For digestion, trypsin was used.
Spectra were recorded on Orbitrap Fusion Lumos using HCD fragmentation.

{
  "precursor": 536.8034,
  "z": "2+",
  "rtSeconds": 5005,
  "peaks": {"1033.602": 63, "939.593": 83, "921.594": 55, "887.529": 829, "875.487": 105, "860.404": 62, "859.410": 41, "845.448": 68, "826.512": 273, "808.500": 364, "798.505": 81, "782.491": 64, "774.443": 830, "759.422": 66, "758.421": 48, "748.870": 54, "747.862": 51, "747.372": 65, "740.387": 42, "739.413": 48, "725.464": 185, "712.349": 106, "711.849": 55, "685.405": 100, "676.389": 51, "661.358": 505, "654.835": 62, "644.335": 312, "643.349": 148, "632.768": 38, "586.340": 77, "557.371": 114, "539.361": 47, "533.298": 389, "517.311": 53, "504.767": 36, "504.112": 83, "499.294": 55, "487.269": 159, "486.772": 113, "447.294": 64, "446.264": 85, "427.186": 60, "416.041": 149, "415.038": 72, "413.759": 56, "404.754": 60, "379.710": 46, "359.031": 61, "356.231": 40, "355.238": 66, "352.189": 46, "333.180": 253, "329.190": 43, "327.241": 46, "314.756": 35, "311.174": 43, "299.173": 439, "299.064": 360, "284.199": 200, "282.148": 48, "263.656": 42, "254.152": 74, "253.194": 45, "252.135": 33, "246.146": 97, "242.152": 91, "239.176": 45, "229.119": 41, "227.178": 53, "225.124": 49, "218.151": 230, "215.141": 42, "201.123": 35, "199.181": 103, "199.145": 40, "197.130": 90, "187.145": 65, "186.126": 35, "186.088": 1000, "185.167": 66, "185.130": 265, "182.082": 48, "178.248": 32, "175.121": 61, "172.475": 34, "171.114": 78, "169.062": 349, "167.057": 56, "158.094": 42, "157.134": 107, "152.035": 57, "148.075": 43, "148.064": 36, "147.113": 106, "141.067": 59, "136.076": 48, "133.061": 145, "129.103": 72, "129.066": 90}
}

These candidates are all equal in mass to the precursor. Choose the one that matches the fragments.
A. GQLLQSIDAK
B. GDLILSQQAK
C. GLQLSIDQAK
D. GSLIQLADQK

Option A, GQLLQSIDAK.

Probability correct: 99%
What each peak is:
129.103,y1-H2O
147.113,y1
158.094,a2
169.062,b2-NH3
186.088,b2
199.181,LL-CO internal
201.123,y2-NH3
218.151,y2
227.178,LL internal
229.119,ID internal
242.152,QL internal
282.148,b3-NH3
299.173,b3
333.180,y3
355.238,QLL internal
446.264,y4
499.294,y9-H2O++
533.298,y5
643.349,y6-H2O
644.335,y6-NH3
661.358,y6
774.443,y7
887.529,y8